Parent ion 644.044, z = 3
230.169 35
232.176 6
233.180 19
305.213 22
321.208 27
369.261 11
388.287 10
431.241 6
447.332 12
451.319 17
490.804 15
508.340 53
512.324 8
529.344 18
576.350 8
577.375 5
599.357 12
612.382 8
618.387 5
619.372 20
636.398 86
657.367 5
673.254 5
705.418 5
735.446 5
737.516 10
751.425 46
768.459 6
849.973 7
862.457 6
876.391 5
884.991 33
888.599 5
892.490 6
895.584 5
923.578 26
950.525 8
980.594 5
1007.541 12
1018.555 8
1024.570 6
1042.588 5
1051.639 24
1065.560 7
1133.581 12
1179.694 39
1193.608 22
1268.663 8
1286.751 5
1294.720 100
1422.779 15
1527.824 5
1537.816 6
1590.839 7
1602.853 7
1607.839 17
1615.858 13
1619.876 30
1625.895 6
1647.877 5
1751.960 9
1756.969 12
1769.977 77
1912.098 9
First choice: (tmtpro)-K(tmtpro)GEGAQN(deam)QGK(tmtpro) (prob. 0.99)
Modifications: a TMTpro tag on the N-terminus, a TMTpro tag on K1, deamidation on N7 and a TMTpro tag on K10
Calculated mass: 1929.1101 Da
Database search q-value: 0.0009
Source protein: Ribosome-binding protein 1 (Rrbp1, Q99PL5)
Taxon: Mus musculus
Neutral mass: 1929.110 Da
Peak identities: 305.213 -> tag ion, 369.261 -> b1++, 451.319 -> y1, 490.804 -> b4++, 508.340 -> y2, 618.387 -> y3-H2O, 619.372 -> y3-NH3, 636.398 -> y3, 737.516 -> b1, 751.425 -> y4, 862.457 -> y5-NH3, 895.584 -> a3, 923.578 -> b3, 950.525 -> y6, 980.594 -> b4, 1007.541 -> y7, 1051.639 -> b5, 1179.694 -> b6, 1193.608 -> y9, 1294.720 -> b7, 1422.779 -> b8

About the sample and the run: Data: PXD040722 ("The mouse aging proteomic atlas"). The specimen is from Mus musculus. Conditions of this sample: strain: C57BL/6J; genotype: wild type; mixed in run: ages 6, 15, 24 and 30 months. The digesting enzyme was trypsin. Analysis was carried out on Orbitrap Fusion Lumos.